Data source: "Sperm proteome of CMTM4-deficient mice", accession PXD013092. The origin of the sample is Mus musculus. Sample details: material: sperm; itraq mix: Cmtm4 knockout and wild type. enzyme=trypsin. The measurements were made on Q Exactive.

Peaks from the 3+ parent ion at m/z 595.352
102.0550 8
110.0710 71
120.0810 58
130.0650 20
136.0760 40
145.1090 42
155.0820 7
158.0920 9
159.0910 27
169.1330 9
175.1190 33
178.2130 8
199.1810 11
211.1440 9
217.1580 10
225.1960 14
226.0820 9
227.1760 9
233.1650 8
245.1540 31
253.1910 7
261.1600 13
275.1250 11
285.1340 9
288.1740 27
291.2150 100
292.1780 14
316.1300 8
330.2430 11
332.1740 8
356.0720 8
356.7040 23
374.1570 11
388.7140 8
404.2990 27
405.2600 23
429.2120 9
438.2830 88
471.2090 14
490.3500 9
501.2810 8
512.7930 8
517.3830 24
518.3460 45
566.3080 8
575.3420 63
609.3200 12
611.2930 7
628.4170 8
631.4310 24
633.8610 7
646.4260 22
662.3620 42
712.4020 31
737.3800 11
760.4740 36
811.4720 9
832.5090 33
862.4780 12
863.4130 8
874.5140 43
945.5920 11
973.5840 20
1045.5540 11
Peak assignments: 291.2150 y1 +K[iTRAQ4plex], 438.2830 y2 +F, 575.3420 y3 +H, 288.1740 y3²⁺, 712.4020 y4 +H, 356.7040 y4²⁺, 811.4720 y5 +V, 512.7930 y7²⁺ +NV, 633.8610 y9²⁺ +LE, 292.1780 b1 +[iTRAQ4plex]-F, 405.2600 b2 +L, 518.3460 b3 +L, 631.4310 b4 +L, 760.4740 b5 +E, 874.5140 b6 +N, 973.5840 b7 +V, 490.3500 a3, 945.5920 a7, 199.1810 internal-LL-CO, 227.1760 internal-LL, 275.1250 internal-HH, 285.1340 internal-HF, 102.0550 immonium E, 110.0710 immonium H, 120.0810 immonium F, 145.1090 whole tag
Interpretation: [iTRAQ4plex]-FLLLENVVHHFK[iTRAQ4plex], very strong
PTMs: an iTRAQ 4-plex tag on the N-terminus and an iTRAQ 4-plex tag on K12; Elemental formula: C81[13C]6H134N20[15N]2O18; Bond coverage: 11 of 11; Source protein: Inositol hexakisphosphate kinase 1 (Ip6k1, Q6PD10); Protein positions: 207-218; Organism: Mus musculus; Measured neutral mass: 1783.034 Da; Order taken from the database: none